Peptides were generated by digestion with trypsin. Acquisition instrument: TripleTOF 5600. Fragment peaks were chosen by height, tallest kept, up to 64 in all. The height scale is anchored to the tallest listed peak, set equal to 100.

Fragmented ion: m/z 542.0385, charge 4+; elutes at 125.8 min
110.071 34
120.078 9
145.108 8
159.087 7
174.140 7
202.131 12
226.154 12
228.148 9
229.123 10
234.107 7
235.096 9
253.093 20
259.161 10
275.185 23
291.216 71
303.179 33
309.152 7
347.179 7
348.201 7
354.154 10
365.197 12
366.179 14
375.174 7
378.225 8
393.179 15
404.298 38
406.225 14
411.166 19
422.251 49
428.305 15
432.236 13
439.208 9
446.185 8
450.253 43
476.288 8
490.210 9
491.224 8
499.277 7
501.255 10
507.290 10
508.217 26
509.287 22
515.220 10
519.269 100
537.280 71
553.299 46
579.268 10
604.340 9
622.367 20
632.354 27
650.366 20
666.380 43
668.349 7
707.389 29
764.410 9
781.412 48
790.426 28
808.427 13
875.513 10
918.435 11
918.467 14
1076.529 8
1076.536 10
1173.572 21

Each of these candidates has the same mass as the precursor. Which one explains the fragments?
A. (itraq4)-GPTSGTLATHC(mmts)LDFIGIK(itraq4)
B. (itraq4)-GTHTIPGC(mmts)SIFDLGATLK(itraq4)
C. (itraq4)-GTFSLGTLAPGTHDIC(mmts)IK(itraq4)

Select C ((itraq4)-GTFSLGTLAPGTHDIC(mmts)IK(itraq4)).

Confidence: confident
Ion assignments: 110.071: imm H, 120.078: imm F, 145.108: cleaved tag, 202.131: b1, 253.093: int. HD, 275.185: a2, 291.216: y1, 303.179: b2, 366.179: int. HDI, 404.298: y2, 411.166: int. GTHD, 422.251: a3, 432.236: b3-H2O, 450.253: b3, 501.255: y7-H2O++, 508.217: int. PGTHD, 509.287: a4, 519.269: b4-H2O, 537.280: b4, 553.299: y3, 622.367: a5, 632.354: b5-H2O, 650.366: b5, 666.380: y4, 707.389: b6, 781.412: y5, 790.426: b7-H2O, 808.427: b7, 918.467: y6, 1076.536: y8, 1173.572: y9